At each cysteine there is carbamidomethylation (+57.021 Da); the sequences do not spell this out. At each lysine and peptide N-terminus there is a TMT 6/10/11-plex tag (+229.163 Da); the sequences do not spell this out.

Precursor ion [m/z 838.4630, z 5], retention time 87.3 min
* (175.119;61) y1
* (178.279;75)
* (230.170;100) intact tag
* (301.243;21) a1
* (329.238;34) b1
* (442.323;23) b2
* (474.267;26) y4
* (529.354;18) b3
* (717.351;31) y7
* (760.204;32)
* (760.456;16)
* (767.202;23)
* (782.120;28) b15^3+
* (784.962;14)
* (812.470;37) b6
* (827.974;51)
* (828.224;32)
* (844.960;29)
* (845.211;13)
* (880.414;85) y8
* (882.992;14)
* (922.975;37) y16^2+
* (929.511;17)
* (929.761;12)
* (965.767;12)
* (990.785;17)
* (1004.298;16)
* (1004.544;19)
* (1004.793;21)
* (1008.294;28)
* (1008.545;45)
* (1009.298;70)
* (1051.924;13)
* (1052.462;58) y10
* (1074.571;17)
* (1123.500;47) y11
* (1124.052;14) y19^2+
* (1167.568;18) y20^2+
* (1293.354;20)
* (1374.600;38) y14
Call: VLSPADKTNIKSTWDKIGGHAGDYGGEALDR [90%]
Modified residues: only the fixed ones; Chemical formula: C174[13C]16H303N45[15N]4O56; Calculated mass: 4187.2786 Da; Precursor mass error: -0.0 ppm; Order not shown by the fragments: P4-D6, K7-K11, T13-D15, K16-I17, G18-H20, G22-D23, G25-E27, A28-D30

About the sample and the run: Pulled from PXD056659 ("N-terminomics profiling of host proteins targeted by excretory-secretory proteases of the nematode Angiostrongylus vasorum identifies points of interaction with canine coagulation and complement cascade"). Species in the dataset: Canis lupus familiaris and Angiostrongylus vasorum. Recorded for this sample: material: plasma (citrate); health: healthy; tmt channels: Angiostrongylus vasorum ESP-treated and PBS control, 5 dogs each; extract: post-polymer N-terminal peptides (TAILS). Digestion: trypsin. The peptide ions were fragmented by HCD; the mass spectrometer was Orbitrap Fusion Lumos.